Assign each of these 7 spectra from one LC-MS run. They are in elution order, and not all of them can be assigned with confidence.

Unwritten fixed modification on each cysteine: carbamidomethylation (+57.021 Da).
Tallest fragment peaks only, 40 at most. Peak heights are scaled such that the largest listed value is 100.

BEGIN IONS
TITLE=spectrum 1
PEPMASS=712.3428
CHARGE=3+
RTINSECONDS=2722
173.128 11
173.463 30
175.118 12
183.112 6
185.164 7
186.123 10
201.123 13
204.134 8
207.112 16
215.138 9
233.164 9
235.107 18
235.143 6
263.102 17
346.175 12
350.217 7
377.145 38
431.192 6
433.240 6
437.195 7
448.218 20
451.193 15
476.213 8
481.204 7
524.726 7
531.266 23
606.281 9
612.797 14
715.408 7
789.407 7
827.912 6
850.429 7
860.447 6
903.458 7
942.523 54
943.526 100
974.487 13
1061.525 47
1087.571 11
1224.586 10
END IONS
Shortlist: no confident match

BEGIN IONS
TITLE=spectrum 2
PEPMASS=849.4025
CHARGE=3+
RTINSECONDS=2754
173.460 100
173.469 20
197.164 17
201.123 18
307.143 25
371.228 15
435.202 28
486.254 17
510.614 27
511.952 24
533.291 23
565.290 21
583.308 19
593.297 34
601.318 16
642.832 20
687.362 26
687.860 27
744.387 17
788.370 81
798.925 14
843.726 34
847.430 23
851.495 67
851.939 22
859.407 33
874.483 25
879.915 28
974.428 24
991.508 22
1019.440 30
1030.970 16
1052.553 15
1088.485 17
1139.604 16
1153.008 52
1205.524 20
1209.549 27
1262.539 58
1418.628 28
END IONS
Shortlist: {"EIKDISGFTHGVGWCAPQQGACK": 0.70, "KIEDISGFTHGVGWCAPQQGACK": 0.20}
Another sequence also explains some of the peaks.
Interpreted peaks, taking the likeliest candidate:
ion	m/z
IS internal	201.12
y2	307.14
b3	371.23
y4	435.20
b4	486.25
b11++	593.30
b12++	642.83
y7	788.37
parent-NH3+++	843.73
y8	859.41
b16++	879.92
y18++	974.43
b9	991.51
y9	1019.44
y19++	1030.97
y20++	1088.49
y10	1205.52
y11	1262.54
y13	1418.63

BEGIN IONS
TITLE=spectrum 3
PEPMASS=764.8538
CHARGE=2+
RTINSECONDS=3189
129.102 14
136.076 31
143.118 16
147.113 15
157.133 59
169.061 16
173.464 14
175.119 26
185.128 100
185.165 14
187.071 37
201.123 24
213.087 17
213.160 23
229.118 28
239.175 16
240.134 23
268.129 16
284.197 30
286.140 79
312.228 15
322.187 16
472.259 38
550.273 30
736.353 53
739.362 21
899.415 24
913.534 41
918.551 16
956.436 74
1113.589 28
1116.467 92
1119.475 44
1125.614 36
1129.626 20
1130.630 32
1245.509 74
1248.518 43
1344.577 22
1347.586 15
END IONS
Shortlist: {"LAVECGYWNNFR": 0.99}
Theoretical neutral mass: 1527.6929 Da
Error: +0.1 ppm
Interpreted peaks:
ion	m/z
imm(Y)	136.08
a2	157.13
y1	175.12
b2	185.13
VE-CO internal	201.12
VE internal	229.12
b3	284.20
y2	322.19
y4	550.27
y5	736.35
y6	899.42
y7	956.44
y8	1116.47
y9	1245.51
y10	1344.58

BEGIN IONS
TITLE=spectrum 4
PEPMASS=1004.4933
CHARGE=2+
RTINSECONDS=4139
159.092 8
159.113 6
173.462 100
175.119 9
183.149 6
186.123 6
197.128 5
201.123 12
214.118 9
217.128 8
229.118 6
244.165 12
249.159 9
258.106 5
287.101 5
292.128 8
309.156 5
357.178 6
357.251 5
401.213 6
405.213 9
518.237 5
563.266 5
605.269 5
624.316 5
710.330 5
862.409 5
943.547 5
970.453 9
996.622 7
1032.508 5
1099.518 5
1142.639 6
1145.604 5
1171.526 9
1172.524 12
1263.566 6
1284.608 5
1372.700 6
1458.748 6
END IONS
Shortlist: {"M(+15.99)LN(+0.98)TESGLLGLSGISPDMR": 0.40, "M(+15.99)LNTESGLLGLSGISPDMR at M+1": 0.10, "something unlisted": 0.50}
The 1 Da shift has two readings: isotope or deamidation.
Interpreted peaks, taking the likeliest candidate:
ion	m/z
y1	175.12
b2-CH4SO	197.13
y4	518.24
y5	605.27
y8	862.41
y10	1032.51
y11	1145.60

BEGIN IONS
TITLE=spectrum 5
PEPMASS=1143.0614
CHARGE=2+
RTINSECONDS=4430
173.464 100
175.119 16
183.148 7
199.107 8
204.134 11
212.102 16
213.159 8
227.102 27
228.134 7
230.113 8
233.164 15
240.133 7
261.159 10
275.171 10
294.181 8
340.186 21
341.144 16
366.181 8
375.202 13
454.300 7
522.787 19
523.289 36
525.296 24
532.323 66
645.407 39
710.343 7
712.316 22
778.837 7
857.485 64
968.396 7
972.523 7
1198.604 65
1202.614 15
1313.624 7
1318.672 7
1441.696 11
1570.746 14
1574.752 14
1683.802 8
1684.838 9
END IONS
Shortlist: {"LFNPEIEQDPEDPDIPFIR at M+1": 0.99}
Theoretical neutral mass: 2283.1059 Da
Interpreted peaks:
ion	m/z
y1	175.12
PE-CO internal	199.11
NP internal	212.10
PE internal	227.10
a2	233.16
b2	261.16
PEI internal	340.19
NPE internal	341.14
b3	375.20
y4	532.32
y5	645.41
PEIEQD internal	712.32
y7	857.49
y8	972.52
y10	1198.60
y11	1313.62
y12	1441.70
y13	1570.75
y14	1683.80

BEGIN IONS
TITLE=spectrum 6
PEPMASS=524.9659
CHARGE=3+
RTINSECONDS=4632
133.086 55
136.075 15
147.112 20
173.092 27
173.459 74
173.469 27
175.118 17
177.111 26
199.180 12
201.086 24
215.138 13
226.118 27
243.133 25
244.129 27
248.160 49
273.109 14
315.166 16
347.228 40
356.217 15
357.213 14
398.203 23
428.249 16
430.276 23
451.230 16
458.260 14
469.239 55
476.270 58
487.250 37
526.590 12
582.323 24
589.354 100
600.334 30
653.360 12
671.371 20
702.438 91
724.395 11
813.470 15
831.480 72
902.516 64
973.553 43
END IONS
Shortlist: unknown

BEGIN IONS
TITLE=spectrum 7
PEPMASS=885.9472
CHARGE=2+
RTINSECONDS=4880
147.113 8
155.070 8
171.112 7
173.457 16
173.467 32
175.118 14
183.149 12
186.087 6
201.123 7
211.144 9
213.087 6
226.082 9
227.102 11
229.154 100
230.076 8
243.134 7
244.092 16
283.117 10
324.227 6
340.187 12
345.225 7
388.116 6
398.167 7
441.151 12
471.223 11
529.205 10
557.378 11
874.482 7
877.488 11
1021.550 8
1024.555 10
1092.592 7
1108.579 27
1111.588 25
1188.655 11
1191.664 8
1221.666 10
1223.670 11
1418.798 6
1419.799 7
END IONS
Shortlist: {"ETANMISFMADVIGIR at M+3": 0.90}
Theoretical neutral mass: 1766.8695 Da
Interpreted peaks:
ion	m/z
y1	175.12
b2-H2O	213.09
y3	345.23
b4-H2O	398.17
b5-H2O	529.21
y5	557.38
y8	874.48
y9	1021.55
y10	1108.58
y11	1221.67

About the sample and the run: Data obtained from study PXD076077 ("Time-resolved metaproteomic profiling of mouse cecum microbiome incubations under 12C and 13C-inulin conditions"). Mouse cecal microbial communities were incubated anaerobically in diluted medium with inulin, either unlabeled or uniformly 13C-labeled, to trace substrate assimilation into proteins by proteomic stable isotope probing. Samples were taken over a 24-hour time course (0–24 h) with biological replicates and analysed by label-free metaproteomics. Proteins were digested with trypsin. Spectra from Orbitrap Fusion, fragmentation method HCD.